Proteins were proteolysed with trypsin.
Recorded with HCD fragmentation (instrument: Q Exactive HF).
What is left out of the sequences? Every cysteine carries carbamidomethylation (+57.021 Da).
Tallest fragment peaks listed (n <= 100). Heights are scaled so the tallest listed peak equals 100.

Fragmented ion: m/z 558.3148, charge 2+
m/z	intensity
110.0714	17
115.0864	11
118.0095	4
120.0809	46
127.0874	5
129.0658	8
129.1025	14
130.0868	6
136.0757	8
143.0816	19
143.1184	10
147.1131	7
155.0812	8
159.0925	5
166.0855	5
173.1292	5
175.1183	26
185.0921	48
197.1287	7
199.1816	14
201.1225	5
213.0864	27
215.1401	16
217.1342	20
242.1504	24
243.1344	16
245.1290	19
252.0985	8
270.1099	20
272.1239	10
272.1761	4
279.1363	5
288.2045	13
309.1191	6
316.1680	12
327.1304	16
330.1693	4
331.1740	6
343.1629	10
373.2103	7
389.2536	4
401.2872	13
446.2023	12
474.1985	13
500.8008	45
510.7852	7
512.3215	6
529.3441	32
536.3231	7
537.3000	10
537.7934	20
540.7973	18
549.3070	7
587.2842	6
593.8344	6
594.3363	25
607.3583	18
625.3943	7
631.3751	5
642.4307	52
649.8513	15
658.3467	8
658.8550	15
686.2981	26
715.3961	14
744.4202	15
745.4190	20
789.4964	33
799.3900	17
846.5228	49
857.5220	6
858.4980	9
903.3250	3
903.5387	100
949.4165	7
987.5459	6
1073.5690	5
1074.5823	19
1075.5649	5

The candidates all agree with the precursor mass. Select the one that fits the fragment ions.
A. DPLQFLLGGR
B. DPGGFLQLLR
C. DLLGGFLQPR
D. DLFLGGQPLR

It is B, DPGGFLQLLR.

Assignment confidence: secure, 99%
Assignments:
120.0809,immonium F
127.0874,int(PG-CO)
155.0812,int(PG)
175.1183,y1
185.0921,a2
213.0864,b2
252.0985,b3-H2O
270.1099,b3
288.2045,y2
309.1191,b4-H2O
327.1304,b4
401.2872,y3
446.2023,a5
474.1985,b5
500.8008,y9++
512.3215,y4-NH3
529.3441,y4
549.3070,prec-H2O++
587.2842,b6
625.3943,y5-NH3
642.4307,y5
789.4964,y6
846.5228,y7
903.5387,y8
Looks chimeric with: AGLLELSELHAFTLR (3+), giving b2 129.0658, b3 242.1504, y3 389.2536, y4 536.3231, y5 607.3583, y6 744.4202, y9 1073.5690